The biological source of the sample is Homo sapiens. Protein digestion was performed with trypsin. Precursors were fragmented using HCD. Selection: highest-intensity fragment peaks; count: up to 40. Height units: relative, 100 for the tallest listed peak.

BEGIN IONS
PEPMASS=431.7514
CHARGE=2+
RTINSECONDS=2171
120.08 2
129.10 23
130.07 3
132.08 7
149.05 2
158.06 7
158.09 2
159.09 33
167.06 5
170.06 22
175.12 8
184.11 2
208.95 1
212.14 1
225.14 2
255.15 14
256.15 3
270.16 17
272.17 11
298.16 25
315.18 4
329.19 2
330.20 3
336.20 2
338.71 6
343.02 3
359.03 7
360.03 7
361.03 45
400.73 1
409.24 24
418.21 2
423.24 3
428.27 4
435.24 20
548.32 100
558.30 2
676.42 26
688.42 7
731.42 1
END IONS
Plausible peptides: {"WKLYPR": 0.99}
PTMs: none | Explained intensity: 57% | Bond coverage: 5 of 5 | From protein: 2-Hydroxyacid oxidase 1 (HAO1, Q9UJM8) | Observed mass: 861.488 Da | Order taken from the database: none
Assigned peaks:
mz,ion
175.12,y1
272.17,y2
435.24,y3
548.32,y4
676.42,y5
338.71,y5++
315.18,b2
428.27,b3
158.09,y1-NH3
255.15,y2-NH3
418.21,y3-NH3
330.20,y5-NH3++
298.16,b2-NH3
423.24,precursor-NH3++
159.09,W immonium